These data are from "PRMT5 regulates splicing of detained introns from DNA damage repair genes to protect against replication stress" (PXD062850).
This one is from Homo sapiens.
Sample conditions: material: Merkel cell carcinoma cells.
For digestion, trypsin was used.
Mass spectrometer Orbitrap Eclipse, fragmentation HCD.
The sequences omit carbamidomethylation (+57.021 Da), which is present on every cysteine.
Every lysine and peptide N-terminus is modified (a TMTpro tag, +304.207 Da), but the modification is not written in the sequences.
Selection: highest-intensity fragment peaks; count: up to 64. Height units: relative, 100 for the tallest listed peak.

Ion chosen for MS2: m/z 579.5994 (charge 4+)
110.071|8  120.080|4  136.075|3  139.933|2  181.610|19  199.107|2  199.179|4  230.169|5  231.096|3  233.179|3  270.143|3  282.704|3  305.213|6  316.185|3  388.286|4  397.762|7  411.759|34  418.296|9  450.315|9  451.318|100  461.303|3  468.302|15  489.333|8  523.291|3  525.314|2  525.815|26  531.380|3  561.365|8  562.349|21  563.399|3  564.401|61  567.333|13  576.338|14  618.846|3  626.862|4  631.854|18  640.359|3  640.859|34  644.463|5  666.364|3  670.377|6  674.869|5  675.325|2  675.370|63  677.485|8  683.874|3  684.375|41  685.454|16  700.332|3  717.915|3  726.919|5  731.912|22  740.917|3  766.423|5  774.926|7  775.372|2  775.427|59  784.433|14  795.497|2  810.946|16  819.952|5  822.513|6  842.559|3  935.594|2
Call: IAPVHIDTESISALIK
P(correct): 99%
Modifications: only the fixed ones
Calculated mass: 2314.3757 Da
Mass error: -3.1 ppm
Cleavages seen: 14 of 15
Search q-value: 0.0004
Taxon: Homo sapiens
Fragment matches:
451.32 y1
675.37 b10-H2O(2+)
564.40 y2
775.43 b12-H2O(2+)
684.38 b10(2+)
411.76 b5(2+)
640.86 b9(2+)
525.82 b7(2+)
731.91 b11-H2O(2+)
631.85 b9-H2O(2+)
685.45 b4
810.95 b13-H2O(2+)
468.30 b6(2+)
576.34 b8(2+)
784.43 b12(2+)
567.33 b8-H2O(2+)
418.30 b1
677.49 y3
110.07 immonium H
489.33 b2
822.51 b5
305.21 tag ion
819.95 b13(2+)
740.92 b11(2+)
282.70 y2(2+)
231.10 internal-TE
935.59 b6